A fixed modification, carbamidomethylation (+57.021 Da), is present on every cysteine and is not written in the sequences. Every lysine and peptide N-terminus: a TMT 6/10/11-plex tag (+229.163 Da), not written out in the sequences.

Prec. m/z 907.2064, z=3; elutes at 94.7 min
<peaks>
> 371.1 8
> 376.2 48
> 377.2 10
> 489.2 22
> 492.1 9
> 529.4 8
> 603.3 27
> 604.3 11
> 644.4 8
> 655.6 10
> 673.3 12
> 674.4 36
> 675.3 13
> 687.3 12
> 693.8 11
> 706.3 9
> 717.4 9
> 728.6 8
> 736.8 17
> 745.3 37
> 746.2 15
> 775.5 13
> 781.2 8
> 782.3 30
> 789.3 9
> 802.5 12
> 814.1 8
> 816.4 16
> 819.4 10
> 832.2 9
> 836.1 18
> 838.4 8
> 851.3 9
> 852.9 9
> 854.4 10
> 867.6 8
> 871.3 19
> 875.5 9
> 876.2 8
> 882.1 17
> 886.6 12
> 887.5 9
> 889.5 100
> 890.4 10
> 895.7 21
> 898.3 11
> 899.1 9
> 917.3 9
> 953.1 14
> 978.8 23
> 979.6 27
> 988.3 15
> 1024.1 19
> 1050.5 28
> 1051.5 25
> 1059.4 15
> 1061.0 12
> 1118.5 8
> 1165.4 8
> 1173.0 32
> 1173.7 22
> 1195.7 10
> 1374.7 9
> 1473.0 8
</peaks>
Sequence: FYLIGGGIPIIVCGITAAANIK
Conf.: 0.90
Could also be: n/a
Formula: C122[13C]8H213N27[15N]2O31S | Theoretical neutral mass: 2718.5912 Da | Error: +2.3 ppm | Share of listed intensity explained: 34% | Cleavages seen: 10 of 21 | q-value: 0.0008 | Order taken from the database: F1-I8, P9-I11, C13-I15
Assignments: 376.2 [y1], 489.2 [y2], 603.3 [y3], 604.3 [y3 M+1], 674.4 [y4], 675.3 [y4 M+1], 687.3 [b11++], 736.8 [b12++], 745.3 [y5], 746.2 [y5 M+1], 816.4 [y6], 917.3 [y7], 988.3 [b17++], 1050.5 [b8], 1173.0 [b21++], 1473.0 [b12]

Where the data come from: Taxonomy: Homo sapiens. Conditions of this sample: material: cells (streptavidin-enriched proximity-labeled proteins); genotype: doxycycline-inducible AT1R-APEX overexpression; extract: biotin-streptavidin enrichment; method: TMT multiplexed labeling, Orbitrap. The peptides result from digestion with trypsin. Fragmentation | CID. MS2 resolution: low (0.5 m/z tolerance).